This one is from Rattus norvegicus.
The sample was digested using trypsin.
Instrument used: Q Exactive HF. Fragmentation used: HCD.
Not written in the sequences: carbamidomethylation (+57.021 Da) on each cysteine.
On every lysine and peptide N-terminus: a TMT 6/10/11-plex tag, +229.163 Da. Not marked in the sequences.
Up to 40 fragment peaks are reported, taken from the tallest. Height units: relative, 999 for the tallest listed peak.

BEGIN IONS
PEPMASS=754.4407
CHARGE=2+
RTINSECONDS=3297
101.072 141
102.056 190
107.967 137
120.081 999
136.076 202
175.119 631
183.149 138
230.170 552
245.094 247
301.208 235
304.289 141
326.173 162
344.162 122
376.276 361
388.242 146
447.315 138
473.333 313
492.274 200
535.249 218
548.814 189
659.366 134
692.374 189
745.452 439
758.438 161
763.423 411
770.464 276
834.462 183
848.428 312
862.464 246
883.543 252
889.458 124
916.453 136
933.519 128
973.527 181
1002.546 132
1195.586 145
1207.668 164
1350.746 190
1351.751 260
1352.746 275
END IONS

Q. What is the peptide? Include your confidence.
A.
1) ASLFDAVSSLIR [99%]

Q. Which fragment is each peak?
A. 120.081 immonium F, 175.119 y1+, 230.170 cleaved tag, 301.208 b1+, 388.242 b2+, 473.333 a3+, 745.452 y7+, 763.423 b5+, 834.462 b6+, 933.519 b7+, 1002.546 b8-H2O+, 1207.668 y11+